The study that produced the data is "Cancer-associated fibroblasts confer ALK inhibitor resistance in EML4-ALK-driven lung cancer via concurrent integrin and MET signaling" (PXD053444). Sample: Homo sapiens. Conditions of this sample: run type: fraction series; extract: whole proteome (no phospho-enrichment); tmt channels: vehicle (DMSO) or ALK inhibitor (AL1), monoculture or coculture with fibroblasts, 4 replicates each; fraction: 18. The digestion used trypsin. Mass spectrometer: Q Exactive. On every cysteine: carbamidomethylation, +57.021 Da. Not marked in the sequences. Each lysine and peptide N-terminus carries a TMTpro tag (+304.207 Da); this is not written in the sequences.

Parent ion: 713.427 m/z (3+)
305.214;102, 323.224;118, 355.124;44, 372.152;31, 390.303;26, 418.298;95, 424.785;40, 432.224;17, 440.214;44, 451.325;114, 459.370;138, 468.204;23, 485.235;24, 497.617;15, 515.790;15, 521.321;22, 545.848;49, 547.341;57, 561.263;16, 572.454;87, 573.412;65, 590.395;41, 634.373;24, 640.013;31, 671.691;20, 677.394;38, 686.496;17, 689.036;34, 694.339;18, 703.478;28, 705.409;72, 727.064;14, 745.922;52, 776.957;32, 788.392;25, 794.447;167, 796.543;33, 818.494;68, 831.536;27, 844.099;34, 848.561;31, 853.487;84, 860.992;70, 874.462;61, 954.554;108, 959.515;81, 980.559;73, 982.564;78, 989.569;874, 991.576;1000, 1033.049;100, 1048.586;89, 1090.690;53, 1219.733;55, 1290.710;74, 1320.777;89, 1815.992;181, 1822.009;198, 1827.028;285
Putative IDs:
- LESALTELEQLRK: 99%
Formula: C82[13C]14H166N20[15N]4O29 | Intensity explained: 20% | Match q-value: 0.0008 | Species: Homo sapiens | Observed mass: 2137.259 Da | Stretches of unproven order: L8-E9, Q10-K13
Ion assignments: {"y4": 848.56, "y4(2+)": 424.79, "y6": 1090.69, "y6(2+)": 545.85, "y7": 1219.73, "y8": 1320.78, "y12(2+)": 860.99, "b1": 418.30, "b2": 547.34, "b3": 634.37, "b4": 705.41, "b5": 818.49, "b7": 1048.59, "b9": 1290.71, "y2-NH3": 590.40, "y3-NH3": 703.48, "y4-NH3": 831.54, "a1": 390.30, "tag ion": 305.21}